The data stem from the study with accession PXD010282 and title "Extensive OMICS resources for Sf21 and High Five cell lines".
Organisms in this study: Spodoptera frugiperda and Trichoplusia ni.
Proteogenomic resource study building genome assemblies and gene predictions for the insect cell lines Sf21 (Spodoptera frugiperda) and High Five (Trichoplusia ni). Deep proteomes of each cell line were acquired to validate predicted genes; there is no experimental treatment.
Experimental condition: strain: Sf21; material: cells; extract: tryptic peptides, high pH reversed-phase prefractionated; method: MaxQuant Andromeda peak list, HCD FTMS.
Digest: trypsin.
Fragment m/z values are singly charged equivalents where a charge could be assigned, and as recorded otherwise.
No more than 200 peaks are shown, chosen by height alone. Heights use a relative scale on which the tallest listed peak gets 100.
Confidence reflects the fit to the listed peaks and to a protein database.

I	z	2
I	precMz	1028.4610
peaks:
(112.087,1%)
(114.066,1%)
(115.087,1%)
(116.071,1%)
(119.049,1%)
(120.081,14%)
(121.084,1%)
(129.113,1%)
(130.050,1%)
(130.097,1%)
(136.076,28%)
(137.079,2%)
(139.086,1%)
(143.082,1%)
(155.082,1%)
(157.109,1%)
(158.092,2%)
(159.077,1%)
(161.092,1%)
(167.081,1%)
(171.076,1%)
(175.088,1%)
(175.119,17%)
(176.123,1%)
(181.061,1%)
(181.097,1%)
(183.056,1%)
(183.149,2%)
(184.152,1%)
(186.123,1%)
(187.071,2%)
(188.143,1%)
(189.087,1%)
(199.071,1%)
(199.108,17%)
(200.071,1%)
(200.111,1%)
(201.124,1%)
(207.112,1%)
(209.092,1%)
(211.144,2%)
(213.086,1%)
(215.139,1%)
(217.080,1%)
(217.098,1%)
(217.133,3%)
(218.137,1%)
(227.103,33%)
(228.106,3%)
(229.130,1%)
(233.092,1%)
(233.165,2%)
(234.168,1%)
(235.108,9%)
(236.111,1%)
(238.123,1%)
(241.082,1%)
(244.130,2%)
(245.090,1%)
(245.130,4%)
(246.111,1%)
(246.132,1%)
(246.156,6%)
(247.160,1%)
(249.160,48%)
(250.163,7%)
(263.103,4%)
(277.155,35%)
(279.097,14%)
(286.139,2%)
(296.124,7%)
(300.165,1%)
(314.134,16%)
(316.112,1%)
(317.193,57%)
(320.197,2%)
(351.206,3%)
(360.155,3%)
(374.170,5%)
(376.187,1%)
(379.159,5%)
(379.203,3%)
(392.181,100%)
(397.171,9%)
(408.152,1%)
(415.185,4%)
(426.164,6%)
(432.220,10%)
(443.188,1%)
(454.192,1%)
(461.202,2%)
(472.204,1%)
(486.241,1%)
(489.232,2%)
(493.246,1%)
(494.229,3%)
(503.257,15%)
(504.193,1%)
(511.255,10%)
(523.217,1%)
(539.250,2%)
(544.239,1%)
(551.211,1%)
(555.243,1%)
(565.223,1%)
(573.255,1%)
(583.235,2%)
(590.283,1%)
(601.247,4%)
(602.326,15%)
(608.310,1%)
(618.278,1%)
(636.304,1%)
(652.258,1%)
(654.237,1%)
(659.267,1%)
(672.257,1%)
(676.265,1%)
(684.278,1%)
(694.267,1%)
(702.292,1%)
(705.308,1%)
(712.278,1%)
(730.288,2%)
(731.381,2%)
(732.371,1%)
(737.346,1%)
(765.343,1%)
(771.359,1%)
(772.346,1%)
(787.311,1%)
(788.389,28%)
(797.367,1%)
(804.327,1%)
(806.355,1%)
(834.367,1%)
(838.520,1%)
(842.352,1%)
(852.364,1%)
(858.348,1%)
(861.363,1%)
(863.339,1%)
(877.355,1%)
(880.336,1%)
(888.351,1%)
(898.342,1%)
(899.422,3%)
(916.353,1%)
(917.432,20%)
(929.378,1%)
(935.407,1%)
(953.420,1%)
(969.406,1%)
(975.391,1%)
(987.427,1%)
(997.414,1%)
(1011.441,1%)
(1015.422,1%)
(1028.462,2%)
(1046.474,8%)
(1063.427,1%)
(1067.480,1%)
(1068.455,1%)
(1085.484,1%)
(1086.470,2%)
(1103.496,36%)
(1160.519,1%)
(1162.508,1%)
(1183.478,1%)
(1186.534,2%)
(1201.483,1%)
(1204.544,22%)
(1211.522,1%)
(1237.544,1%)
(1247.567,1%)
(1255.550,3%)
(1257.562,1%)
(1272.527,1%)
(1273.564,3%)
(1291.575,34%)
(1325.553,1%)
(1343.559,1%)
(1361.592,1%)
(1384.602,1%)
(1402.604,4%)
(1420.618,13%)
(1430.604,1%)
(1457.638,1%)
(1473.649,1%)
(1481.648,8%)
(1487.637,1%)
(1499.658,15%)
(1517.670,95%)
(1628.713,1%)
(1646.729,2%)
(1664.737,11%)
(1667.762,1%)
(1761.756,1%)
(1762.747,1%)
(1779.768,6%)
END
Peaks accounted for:
m/z 175.119: y1 +R
m/z 246.156: y2 +A
m/z 317.193: y3 +A
m/z 432.220: y4 +D
m/z 503.257: y5 +A
m/z 602.326: y6 +V
m/z 788.389: y8 +GE
m/z 917.432: y9 +E
m/z 1046.474: y10 +E
m/z 1103.496: y11 +G
m/z 1204.544: y12 +T
m/z 1291.575: y13 +S
m/z 1420.618: y14 +E
m/z 1517.670: y15 +P
m/z 1664.737: y16 +F
m/z 1779.768: y17 +D
m/z 277.155: b2 +IY
m/z 392.181: b3 +D
m/z 539.250: b4 +F
m/z 636.304: b5 +P
m/z 765.343: b6 +E
m/z 953.420: b8 +ST
m/z 1325.553: b12
m/z 157.109: y1-H2O
m/z 158.092: y1-NH3
m/z 229.130: y2-NH3
m/z 300.165: y3-NH3
m/z 771.359: y8-NH3
m/z 899.422: y9-H2O
m/z 1085.484: y11-H2O
m/z 1086.470: y11-NH3
m/z 1186.534: y12-H2O
m/z 1273.564: y13-H2O
m/z 1402.604: y14-H2O
m/z 702.292: y14-NH3++
m/z 1499.658: y15-H2O
m/z 1646.729: y16-H2O
m/z 1761.756: y17-H2O
m/z 1762.747: y17-NH3
m/z 374.170: b3-H2O
m/z 834.367: b7-H2O
m/z 935.407: b8-H2O
m/z 249.160: a2
m/z 511.255: a4
m/z 608.310: a5
m/z 737.346: a6
m/z 1028.462: prec++
m/z 115.087: internal AA-CO
m/z 143.082: internal AA
m/z 159.077: internal TG
m/z 161.092: internal ST-CO
m/z 171.076: internal ST-H2O
m/z 187.071: internal GE
m/z 189.087: internal ST
m/z 199.071: internal ES-H2O
m/z 199.108: internal PE-CO
m/z 209.092: internal PE-H2O
m/z 217.080: internal ES
m/z 217.133: internal FP-CO
m/z 227.103: internal PE
m/z 235.108: internal DF-CO
m/z 245.130: internal FP
m/z 263.103: internal DF
m/z 279.097: internal YD
m/z 286.139: internal GEV
m/z 296.124: internal PES-H2O
m/z 314.134: internal PES
m/z 316.112: internal GEE
m/z 360.155: internal DFP
m/z 415.185: internal PEST
m/z 426.164: internal YDF
m/z 461.202: internal FPES
m/z 472.204: internal PESTG
m/z 523.217: internal YDFP
m/z 601.247: internal PESTGE
m/z 112.087: imm R-NH3
m/z 120.081: imm F
m/z 129.113: imm R
m/z 136.076: imm Y
m/z 121.084: imm F 13C
m/z 137.079: imm Y 13C
m/z 176.123: y1 13C
m/z 200.111: internal PE-CO 13C
m/z 218.137: internal FP-CO 13C
m/z 228.106: internal PE 13C
m/z 236.111: internal DF-CO 13C
m/z 246.132: internal FP 13C
m/z 247.160: y2 13C
m/z 250.163: a2 13C
Peptide call: IYDFPESTGEEGEVADAAR (99%)
Mods: none
Formula: C88H130N22O35
Theoretical neutral mass: 2054.9069 Da
Precursor mass error: +0.3 ppm
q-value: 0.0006
Order not fixed by the main ion series: I1-Y2